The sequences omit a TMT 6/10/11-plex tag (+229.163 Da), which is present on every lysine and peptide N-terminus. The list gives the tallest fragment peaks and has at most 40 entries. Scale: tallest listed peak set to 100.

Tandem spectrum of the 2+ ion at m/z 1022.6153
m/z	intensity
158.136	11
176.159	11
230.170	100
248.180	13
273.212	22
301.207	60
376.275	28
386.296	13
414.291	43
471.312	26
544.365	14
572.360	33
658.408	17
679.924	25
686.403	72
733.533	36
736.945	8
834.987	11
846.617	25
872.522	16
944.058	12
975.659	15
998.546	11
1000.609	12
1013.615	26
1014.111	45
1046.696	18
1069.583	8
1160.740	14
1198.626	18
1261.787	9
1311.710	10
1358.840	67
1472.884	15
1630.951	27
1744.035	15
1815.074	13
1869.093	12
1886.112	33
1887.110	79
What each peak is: intact tag = 230.17, b5 = 686.40, y8 = 1358.84, b1 = 301.21, p-NH3++ = 1014.11, b2 = 414.29, y2 = 733.53, b4 = 572.36, y1 = 376.28, y11 = 1630.95, b3 = 471.31, p-H2O++ = 1013.62, y3 = 846.62, y8++ = 679.92, a1 = 273.21, b10 = 1198.63, y5 = 1046.70, a5 = 658.41, y12++ = 872.52, y9 = 1472.88, y4 = 975.66, y12 = 1744.04, a4 = 544.37, y6 = 1160.74, a2 = 386.30, b8 = 998.55, b12++ = 834.99, b11 = 1311.71, y7 = 1261.79, y9++ = 736.95, b9 = 1069.58
Leading candidate: ALGTNPTNAEIKK
Certainty: 0.99
Mods: only the fixed ones
Chemical formula: C82[13C]12H161N20[15N]3O26
Calculated mass: 2043.2297 Da
Precursor mass error: -6.7 ppm
Matched intensity: 81%
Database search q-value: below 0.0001
Protein: Myosin light chain 1/3, skeletal muscle isoform (MYL1, F7AX54)
Location: 81-93
Observed mass: 2043.216 Da
Stretches of unproven order: none

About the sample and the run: Sample from Equus caballus. Protein cleavage by trypsin. MS used: Q Exactive HF.